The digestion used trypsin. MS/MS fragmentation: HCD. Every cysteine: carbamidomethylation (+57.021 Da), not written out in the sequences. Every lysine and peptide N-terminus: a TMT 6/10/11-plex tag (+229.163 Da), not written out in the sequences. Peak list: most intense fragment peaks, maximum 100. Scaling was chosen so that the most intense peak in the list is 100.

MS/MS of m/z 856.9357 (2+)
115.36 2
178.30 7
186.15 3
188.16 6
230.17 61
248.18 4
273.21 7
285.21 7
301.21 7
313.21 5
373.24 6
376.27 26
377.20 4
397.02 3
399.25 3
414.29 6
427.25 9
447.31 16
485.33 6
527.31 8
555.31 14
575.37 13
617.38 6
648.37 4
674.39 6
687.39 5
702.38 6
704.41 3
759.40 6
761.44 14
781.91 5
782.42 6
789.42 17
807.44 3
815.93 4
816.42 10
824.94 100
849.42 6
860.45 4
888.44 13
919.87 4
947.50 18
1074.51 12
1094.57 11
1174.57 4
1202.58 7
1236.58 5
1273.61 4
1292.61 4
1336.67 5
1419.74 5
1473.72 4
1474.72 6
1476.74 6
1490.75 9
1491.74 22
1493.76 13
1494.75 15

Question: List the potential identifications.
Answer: M[Oxidation]NQFGEGEQAK [almost certain, 99%]

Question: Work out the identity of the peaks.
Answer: 230.17 -> cleaved tag, 376.27 -> y1, 377.20 -> b1, 427.25 -> b2-CH4SO, 447.31 -> y2, 555.31 -> b3-CH4SO, 575.37 -> y3, 687.39 -> y4-NH3, 702.38 -> b4-CH4SO, 704.41 -> y4, 759.40 -> b5-CH4SO, 761.44 -> y5, 824.94 -> precursor-CH4SO++, 888.44 -> b6-CH4SO, 947.50 -> y7, 1074.51 -> b8-CH4SO, 1094.57 -> y8, 1273.61 -> b10-CH4SO, 1336.67 -> y10

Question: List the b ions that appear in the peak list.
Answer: b1.

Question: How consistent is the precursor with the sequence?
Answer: The calculated value is m/z 856.9375, and the resulting error is -2.1 ppm.